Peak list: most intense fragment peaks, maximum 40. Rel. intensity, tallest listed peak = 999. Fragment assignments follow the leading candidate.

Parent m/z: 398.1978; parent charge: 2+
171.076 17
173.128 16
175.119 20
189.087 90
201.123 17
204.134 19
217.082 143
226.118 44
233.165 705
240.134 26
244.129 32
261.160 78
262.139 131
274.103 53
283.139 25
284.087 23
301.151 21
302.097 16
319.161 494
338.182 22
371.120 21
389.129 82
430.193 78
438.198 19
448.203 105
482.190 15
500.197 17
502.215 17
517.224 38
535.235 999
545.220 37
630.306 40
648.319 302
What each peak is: 173.128 (internal LS-CO), 189.087 (internal SE-CO), 201.123 (internal LS), 217.082 (internal SE), 233.165 (a2+), 244.129 (y2-H2O+), 261.160 (b2+), 262.139 (y2+), 274.103 (internal SEG), 284.087 (internal EGD-H2O), 301.151 (y3-H2O+), 302.097 (internal EGD), 319.161 (y3+), 389.129 (internal SEGD), 430.193 (y4-H2O+), 448.203 (y4+), 517.224 (y5-H2O+), 535.235 (y5+), 630.306 (y6-H2O+), 648.319 (y6+)
Sequence: FLSEGDK (high)
Calculated monoisotopic mass: 794.3810 Da; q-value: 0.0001; Protein's organism: Pseudomonas aeruginosa; Observed mass: 794.381 Da; Order not shown by the fragments: D6-K7

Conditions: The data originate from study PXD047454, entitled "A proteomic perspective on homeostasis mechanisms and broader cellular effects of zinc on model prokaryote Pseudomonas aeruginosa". Organism of origin: Pseudomonas aeruginosa PAO1. The sample: material: cells; medium: M9 minimal medium; time: 16 h (mid-log phase). Proteolysis: trypsin. For these measurements the instrument was Q Exactive.